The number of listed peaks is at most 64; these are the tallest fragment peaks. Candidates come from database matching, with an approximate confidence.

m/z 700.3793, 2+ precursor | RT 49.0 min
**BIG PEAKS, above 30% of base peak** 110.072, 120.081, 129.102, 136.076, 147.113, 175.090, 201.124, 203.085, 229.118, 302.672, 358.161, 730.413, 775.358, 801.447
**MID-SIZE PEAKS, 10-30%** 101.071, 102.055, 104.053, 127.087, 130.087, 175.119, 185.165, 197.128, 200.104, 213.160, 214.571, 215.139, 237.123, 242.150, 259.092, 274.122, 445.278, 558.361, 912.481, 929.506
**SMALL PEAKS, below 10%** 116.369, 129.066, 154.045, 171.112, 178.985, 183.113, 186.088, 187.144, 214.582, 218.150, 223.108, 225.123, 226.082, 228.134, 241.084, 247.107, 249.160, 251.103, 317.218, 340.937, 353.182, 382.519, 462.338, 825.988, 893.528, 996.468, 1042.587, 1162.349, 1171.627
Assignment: VEELQAGDIGAAVK (99%)
Mods: none
Molecular formula: C60H102N16O22
Matched intensity: 48%
Bond coverage: 9 of 13
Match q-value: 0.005
Order taken from the database: V1-E2, G7-D8, G10-A11, A12-V13
Assignments:
ion	m/z
y1	147.113
y3	317.218
y5	445.278
y6	558.361
y8	730.413
y9	801.447
y10	929.506
y11	1042.587
y12	1171.627
b2	229.118
b3	358.161
y1-H2O	129.102
y1-NH3	130.087
y10-NH3	912.481
a2	201.124
internal-GAA	200.104
internal-IGA	242.150
imm. Q	101.071
imm. E	102.055

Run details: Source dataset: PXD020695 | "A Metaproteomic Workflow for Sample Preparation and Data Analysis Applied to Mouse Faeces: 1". The sample: organism: mouse gut metagenome; material: faeces. Proteins were digested with trypsin. Mass spectrometer Q Exactive HF, fragmentation HCD.